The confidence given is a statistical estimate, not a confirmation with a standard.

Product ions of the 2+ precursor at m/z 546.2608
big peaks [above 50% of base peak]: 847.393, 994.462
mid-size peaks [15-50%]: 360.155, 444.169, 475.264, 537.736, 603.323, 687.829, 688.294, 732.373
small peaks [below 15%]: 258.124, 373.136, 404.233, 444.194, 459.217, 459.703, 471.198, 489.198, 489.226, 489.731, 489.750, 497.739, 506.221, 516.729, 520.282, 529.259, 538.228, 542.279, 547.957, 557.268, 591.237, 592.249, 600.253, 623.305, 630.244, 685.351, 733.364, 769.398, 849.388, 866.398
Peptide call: PFDEQAWAK 0.99
Formula: C51H70N12O15 | Calculated mass: 1090.5084 Da | Precursor error: -1.2 ppm | Matched intensity: 62% | Bonds covered: 6 of 8 | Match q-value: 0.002 | Source protein: Substrate import-associated zinc metallohydrolase lipoprotein (BB050_03801, A0AAC9GJR1) | Stretches of unproven order: W7-K9
Ions assigned:
int AW: 258.124
b3+: 360.155
int DEQ: 373.136
y3+: 404.233
int DEQA: 444.169
y4+: 475.264
b4+: 489.198
y8-NH3++: 489.226
y8-NH3++ isotope: 489.731
y8++: 497.739
y5+: 603.323
b6+: 688.294
y6+: 732.373
y7+: 847.393
y8+: 994.462

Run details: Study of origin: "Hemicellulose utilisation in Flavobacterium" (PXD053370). The sample material stems from Flavobacterium sp. F52. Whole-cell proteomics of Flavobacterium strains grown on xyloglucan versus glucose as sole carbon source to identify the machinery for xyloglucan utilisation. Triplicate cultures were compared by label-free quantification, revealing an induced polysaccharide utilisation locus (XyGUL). Sample conditions: strain: DSM2064 (UW101); material: whole cells; medium: minimal A medium with xyloglucan. The enzyme used for digestion was trypsin. Source instrument: Orbitrap Fusion.